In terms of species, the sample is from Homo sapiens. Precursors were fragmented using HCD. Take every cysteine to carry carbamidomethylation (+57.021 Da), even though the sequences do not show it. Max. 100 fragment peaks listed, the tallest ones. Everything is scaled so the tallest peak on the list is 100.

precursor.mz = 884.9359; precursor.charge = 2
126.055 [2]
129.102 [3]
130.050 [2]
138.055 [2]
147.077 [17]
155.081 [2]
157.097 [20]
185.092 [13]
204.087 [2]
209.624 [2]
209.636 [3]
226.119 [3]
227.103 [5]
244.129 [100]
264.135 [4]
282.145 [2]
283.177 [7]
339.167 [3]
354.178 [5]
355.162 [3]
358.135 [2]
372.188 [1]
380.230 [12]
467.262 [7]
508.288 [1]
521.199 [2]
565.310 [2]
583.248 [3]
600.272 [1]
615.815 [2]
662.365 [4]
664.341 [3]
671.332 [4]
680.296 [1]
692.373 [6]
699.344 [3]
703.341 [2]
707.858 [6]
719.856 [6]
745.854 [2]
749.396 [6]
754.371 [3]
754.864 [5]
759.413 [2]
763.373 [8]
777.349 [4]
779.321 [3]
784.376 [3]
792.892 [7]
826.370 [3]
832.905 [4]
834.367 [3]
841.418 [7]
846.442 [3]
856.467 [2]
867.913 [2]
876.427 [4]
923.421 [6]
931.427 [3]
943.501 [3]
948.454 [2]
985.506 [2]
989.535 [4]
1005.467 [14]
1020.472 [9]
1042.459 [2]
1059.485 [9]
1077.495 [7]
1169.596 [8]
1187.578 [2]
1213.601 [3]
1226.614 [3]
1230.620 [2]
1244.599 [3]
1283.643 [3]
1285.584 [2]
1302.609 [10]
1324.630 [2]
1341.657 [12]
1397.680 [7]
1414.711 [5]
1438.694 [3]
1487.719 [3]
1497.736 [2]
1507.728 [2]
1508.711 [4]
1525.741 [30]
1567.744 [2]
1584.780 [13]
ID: SPPGKPQGPPPQ(+0.98)GGNQPQ
Posterior probability: 99%
Explained intensity: 75%
Bonds covered: 15 of 17
Precursor neutral mass: 1767.857 Da
Identified fragments:
mz,ion
130.050,y1-NH3+
147.077,y1+
155.081,internal PG
157.097,a2+
185.092,b2+
226.119,y2-H2O+
227.103,y2-NH3+
244.129,y2+
264.135,b3-H2O+
282.145,b3+
283.177,internal PGK
339.167,b4+
354.178,y3-H2O+
355.162,y3-NH3+
358.135,internal Q(+0.98)GGN
372.188,y3+
380.230,internal PPGK
467.262,b5+
508.288,internal PGKPQ
565.310,internal PGKPQG
583.248,y6-NH3+
600.272,y6+
692.373,b7+
699.344,b15++
749.396,b8+
754.371,b16-H2O++
754.864,b16-NH3++
763.373,b16++
784.376,y16-NH3++
792.892,y16++
826.370,y8+
832.905,y17-NH3++
841.418,y17++
846.442,b9+
876.427,precursor-NH3++
923.421,y9+
943.501,b10+
1020.472,y10+
1077.495,y11+
1169.596,b12+
1226.614,b13+
1283.643,b14+
1285.584,y13-NH3+
1302.609,y13+
1397.680,b15+
1487.719,y15+
1497.736,a16+
1507.728,b16-H2O+
1508.711,b16-NH3+
1525.741,b16+
1567.744,y16-NH3+
1584.780,y16+